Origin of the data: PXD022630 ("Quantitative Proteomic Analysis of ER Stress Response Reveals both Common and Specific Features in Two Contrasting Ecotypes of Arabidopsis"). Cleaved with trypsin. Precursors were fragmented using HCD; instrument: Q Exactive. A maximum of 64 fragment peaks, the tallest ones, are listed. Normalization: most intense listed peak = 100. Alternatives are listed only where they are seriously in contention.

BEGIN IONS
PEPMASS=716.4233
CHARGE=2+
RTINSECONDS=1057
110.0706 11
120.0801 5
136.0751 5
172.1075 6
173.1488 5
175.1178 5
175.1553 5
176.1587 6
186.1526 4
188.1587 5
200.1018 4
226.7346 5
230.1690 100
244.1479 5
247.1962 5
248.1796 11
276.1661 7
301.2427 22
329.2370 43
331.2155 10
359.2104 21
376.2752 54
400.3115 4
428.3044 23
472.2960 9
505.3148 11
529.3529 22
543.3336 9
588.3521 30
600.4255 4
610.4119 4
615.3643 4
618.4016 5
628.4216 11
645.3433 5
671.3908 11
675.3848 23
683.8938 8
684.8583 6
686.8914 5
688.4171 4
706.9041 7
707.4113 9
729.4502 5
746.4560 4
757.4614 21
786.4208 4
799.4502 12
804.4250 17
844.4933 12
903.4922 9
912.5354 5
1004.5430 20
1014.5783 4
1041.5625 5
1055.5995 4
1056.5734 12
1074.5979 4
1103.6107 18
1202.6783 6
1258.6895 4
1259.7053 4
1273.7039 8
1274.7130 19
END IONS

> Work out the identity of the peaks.
230.1690 is tag ion; 376.2752 is y1; 329.2370 is b1; 588.3521 is y3; 675.3848 is y4; 428.3044 is b2; 529.3529 is b3; 301.2427 is a1; 757.4614 is b5; 1004.5430 is y7; 1103.6107 is y8; 804.4250 is y5; 1056.5734 is b8; 844.4933 is b6; 628.4216 is b4; 707.4113 is p-H2O²⁺; 903.4922 is y6; 786.4208 is y5-H2O; 610.4119 is b4-H2O; 400.3115 is a2; 600.4255 is a4

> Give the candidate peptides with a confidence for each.
[TMT6plex]-VVTVESPDK[TMT6plex]
Match confidence: firm, 99%
Could also be: n/a

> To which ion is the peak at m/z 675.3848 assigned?
Ion: y4. m/z: 675.3848. Corresponds to the last 4 residues (SPDK), charge 1+.

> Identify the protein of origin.
ATP-dependent zinc metalloprotease FTSH 9, chloroplastic (FTSH9, Q9FIM2), residues 494 to 502 (other genes whose proteins hold it: 1).